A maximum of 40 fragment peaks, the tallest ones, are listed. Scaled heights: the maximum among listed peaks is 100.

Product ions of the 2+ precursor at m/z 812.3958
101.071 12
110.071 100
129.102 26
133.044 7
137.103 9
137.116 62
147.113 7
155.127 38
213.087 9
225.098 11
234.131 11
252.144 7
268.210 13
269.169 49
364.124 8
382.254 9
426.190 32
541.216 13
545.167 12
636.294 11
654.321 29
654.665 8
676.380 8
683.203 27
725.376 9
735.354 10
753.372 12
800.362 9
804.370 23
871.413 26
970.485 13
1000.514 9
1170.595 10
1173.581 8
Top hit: MGQHSLVAC[Carbamidomethyl]SGNLNK[Label:13C(6)15N(2)]
Assignment confidence: confident
Close rivals: n/a
Formula: C59[13C]6H110N20[15N]2O22S2
Explained intensity: 62%
Cleavages seen: 7 of 14
Source protein: Poly [ADP-ribose] polymerase 2 (PARP2, Q9UGN5)
Residues: 157-171
Precursor neutral mass: 1622.777 Da
Residues the ladder does not order: M1-H4, A8-N12
Identified fragments:
mz,ion
110.071,imm(H)
137.116,y1-18
269.169,y2
155.127,y1
871.413,y8
541.216,b5
970.485,y9
101.071,imm(Q)
753.372,b7
225.098,internal-HS
636.294,b6-18
1170.595,y11
735.354,b7-18
725.376,a7
382.254,y3
133.044,imm(C(cam))
252.144,y2-17

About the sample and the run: Sample: Homo sapiens. Conditions of this sample: strain: HEK293T; material: nuclear extract pull-down; extract: mononucleosome pull-down, in-gel digest; bait: H2AK119ub1 mononucleosome and unmodified H2A mononucleosome mixed. Digestion protease: trypsin. MS/MS on Q Exactive, fragmentation by HCD.